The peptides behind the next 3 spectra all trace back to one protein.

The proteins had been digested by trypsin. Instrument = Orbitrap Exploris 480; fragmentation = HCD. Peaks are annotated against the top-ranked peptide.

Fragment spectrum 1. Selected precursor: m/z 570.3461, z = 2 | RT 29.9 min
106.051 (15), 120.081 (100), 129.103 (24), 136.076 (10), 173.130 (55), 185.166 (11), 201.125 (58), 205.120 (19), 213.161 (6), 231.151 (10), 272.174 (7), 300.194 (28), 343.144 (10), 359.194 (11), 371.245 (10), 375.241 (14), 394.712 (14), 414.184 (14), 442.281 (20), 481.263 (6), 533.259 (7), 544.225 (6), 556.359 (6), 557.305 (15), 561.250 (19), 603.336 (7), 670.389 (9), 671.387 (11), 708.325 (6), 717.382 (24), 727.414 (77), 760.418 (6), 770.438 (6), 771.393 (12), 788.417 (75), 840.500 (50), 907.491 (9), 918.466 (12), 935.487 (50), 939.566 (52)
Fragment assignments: y(2) +PR (272.174); y(4) +GL (442.281); y(5) +D (557.305); y(6) +L (670.389); y(7) +G (727.414); y(8) +L (840.500); y(9) +V (939.566); b(2) +TV (201.125); b(3) +V (300.194); a(2) (173.130); int VL-CO (185.166); int VL (213.161)
Call: TVVLGLDGLPR
ID confidence: 0.99

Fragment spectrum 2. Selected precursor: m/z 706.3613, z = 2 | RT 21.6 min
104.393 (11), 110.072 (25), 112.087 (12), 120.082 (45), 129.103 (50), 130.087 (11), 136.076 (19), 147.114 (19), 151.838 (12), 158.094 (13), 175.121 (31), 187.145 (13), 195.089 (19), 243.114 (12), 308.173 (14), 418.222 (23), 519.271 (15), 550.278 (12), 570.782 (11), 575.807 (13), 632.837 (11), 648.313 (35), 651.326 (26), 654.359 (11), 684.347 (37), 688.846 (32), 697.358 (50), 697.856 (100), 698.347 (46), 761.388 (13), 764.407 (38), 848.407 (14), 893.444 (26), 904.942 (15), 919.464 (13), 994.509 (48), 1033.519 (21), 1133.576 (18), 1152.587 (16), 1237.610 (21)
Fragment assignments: y(1) +R (175.121); y(5) (550.278); y(6) +T (651.326); y(7) +L (764.407); y(8) +E (893.444); y(9) +T (994.509); y(10)²⁺ +R (575.807); y(11)²⁺ +N (632.837); b(3) +FNR (418.222); b(4) +T (519.271); b(5) +E (648.313); b(6) +L (761.388); b(8) +TG (919.464); b(9) +N (1033.519); b(11) +FG (1237.610); y(1)-NH3 (158.094); y(10)-NH3 (1133.576); p-H2O²⁺ (697.358); p-NH3²⁺ (697.856); R-NH3 immonium (112.087); F immonium (120.082)
Call: FNRTELTGNFGR
ID confidence: 0.99

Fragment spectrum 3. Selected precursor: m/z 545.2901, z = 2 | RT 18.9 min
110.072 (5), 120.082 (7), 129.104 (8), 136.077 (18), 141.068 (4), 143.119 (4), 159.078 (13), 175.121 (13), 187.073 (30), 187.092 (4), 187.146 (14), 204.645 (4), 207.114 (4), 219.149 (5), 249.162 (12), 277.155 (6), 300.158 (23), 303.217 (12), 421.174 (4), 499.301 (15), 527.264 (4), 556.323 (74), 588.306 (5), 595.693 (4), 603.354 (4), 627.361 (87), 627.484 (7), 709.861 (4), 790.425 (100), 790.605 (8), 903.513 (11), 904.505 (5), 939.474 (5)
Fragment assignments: y(1) +R (175.121); y(4) +PQV (499.301); y(5) +G (556.323); y(6) +A (627.361); y(7) +Y (790.425); y(8) +I (903.513); b(2) +GE (187.073); b(3) +I (300.158); a(2) (159.078); int IY-CO (249.162); int IY (277.155); Y immonium (136.077)
Call: GEIYAGPQVR
ID confidence: 0.99

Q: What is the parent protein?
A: Phosphodiesterase (C3Y92_16880, A0A4P6HPW8, Solidesulfovibrio carbinolicus).

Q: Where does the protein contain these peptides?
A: TVVLGLDGLPR (8-18), GEIYAGPQVR (354-363), FNRTELTGNFGR (382-393).

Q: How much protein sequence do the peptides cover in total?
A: Out of 441 residues, 33; that is 7%.